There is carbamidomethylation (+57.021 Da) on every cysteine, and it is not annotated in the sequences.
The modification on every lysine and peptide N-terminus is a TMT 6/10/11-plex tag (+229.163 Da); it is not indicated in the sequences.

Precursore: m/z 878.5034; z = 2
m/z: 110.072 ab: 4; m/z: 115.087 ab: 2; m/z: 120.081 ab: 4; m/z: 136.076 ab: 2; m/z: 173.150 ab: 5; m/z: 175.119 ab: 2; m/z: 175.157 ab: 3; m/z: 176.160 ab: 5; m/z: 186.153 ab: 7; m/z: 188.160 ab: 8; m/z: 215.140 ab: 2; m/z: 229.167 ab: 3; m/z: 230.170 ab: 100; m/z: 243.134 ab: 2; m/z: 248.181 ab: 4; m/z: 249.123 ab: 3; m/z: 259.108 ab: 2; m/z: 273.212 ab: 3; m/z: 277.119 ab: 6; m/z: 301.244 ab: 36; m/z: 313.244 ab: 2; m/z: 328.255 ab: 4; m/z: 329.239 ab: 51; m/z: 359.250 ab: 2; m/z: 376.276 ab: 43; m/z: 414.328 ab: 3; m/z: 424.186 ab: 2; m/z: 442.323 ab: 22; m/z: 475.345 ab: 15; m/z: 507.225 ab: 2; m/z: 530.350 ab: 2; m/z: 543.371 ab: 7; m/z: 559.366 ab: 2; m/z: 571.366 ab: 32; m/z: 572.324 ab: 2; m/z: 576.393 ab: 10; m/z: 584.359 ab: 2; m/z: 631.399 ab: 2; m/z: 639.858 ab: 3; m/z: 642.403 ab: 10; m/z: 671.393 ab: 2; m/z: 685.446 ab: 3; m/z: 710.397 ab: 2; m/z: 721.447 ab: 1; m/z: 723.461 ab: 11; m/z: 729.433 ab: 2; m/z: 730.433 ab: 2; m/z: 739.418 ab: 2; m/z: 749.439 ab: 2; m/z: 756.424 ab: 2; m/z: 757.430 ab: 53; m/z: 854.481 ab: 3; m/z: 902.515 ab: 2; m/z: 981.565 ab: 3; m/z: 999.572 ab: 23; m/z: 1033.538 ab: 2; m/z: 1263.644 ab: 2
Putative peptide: unassigned
Measured neutral mass: 1754.992 Da

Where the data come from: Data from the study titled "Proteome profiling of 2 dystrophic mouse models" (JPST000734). The analysed material came from Mus musculus. Recorded for this sample: strain: C57BL/6 background; material: tibialis anterior muscle; health: mixed: healthy and Duchenne muscular dystrophy models; time: 80 weeks of age; multiplexed genotypes: wild type, mdx, mdx52 (3 mice each); fraction: IEF fraction 40. Protein cleavage by trypsin. Measured on Q Exactive (HCD).